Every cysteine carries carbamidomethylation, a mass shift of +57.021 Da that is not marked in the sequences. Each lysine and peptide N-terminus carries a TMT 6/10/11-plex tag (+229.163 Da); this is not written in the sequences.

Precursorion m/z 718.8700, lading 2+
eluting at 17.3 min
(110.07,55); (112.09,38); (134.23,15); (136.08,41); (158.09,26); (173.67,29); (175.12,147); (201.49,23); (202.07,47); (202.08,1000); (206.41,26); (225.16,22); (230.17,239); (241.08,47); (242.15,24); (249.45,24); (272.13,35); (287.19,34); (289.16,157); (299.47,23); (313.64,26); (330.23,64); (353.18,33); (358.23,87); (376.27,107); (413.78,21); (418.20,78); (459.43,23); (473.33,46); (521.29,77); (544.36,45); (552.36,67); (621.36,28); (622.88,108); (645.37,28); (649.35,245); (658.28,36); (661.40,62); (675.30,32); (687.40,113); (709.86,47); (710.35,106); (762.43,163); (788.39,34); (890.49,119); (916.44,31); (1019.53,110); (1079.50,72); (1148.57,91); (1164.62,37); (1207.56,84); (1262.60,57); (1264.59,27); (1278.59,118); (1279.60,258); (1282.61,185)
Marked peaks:
* 112.09 = immonium R-NH3
* 136.08 = immonium Y
* 158.09 = y1-NH3
* 175.12 = y1
* 230.17 = tag ion
* 272.13 = y2-NH3
* 287.19 = b1
* 289.16 = y2
* 330.23 = a2
* 358.23 = b2
* 418.20 = y3
* 521.29 = b3
* 621.36 = a4
* 649.35 = b4
* 658.28 = y5-NH3
* 675.30 = y5
* 709.86 = precursor-H2O++
* 710.35 = precursor-NH3++
* 762.43 = b5
* 788.39 = y6
* 890.49 = b6
* 916.44 = y7
* 1019.53 = b7
* 1079.50 = y8
* 1148.57 = b8
Matches:
* GAYQLQEENR (99%)
Calculated mass: 1435.7258 Da
Error: -0.3 ppm
Matched intensity: 43%
Bonds covered: 9 of 9
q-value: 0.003
Source protein: Amidohydrolase (EG352_02010, A0AAD1DU10)
Precursor neutral mass: 1435.725 Da
Peptide ends: one end was not made by the enzyme
Residues the ladder does not order: none

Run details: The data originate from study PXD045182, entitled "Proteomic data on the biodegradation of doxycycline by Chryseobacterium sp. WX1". Sample organism: Chryseobacterium sp. P567. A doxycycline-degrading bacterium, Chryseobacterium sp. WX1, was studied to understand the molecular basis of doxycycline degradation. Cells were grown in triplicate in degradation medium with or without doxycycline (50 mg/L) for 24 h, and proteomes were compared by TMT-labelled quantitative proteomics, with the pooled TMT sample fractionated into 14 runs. Conditions of this sample: strain: WX1; material: cells; time: 24 h; medium: doxycycline degradation medium. The protease used was trypsin. Precursors were fragmented using HCD; instrument: Orbitrap Exploris 480.